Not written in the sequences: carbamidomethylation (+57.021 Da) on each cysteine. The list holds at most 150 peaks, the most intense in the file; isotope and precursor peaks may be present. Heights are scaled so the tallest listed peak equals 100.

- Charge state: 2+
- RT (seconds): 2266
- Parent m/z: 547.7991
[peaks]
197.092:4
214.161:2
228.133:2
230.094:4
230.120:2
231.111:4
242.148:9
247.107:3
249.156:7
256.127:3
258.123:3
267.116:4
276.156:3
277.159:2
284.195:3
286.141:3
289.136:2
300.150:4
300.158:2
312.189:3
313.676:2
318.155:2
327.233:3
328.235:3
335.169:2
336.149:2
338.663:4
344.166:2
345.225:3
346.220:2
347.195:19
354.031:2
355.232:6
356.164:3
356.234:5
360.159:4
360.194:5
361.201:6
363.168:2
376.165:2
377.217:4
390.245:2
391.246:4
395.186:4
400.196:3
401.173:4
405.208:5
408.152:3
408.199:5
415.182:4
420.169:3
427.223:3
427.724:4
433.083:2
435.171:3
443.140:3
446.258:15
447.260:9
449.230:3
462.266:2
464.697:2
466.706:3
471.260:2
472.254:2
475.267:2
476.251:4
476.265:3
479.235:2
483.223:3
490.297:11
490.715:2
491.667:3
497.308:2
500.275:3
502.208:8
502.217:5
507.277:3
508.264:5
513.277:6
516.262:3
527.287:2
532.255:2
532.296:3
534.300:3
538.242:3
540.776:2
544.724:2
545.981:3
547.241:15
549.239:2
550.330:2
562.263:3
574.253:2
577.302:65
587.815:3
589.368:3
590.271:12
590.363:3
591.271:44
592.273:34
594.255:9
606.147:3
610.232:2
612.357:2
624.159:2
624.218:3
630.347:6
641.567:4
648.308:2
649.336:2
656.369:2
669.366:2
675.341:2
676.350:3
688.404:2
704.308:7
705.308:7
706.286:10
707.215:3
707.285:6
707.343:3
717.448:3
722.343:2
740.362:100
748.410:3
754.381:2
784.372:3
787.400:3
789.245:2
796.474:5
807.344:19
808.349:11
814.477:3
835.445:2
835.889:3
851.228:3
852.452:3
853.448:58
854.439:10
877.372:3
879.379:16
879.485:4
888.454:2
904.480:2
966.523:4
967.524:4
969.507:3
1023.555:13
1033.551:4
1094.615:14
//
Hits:
1. AGLLYMVAEK | 0.99
PTMs: none | Calculated monoisotopic mass: 1093.5842 Da | Explained intensity: 35% | Bonds covered: 8 of 9 | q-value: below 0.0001 | Organism: Caulobacter vibrioides | Observed mass: 1093.584 Da | Order taken from the database: E9-K10
Peak assignments: 242.15 b3, 276.16 y2, 284.20 int. GLL, 347.20 y3, 355.23 b4, 427.22 y7(2+), 446.26 y4, 447.26 int. GLLY, 577.30 y5, 649.34 b6, 722.34 y6-H2O, 740.36 y6, 748.41 b7, 835.45 y7-H2O, 853.45 y7, 966.52 y8, 967.52 y8 iso1, 1023.56 y9

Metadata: Species of origin: Caulobacter vibrioides NA1000. The sample: strain: NA1000; material: whole cells. The digest was prepared with trypsin. Instrument: timsTOF Pro.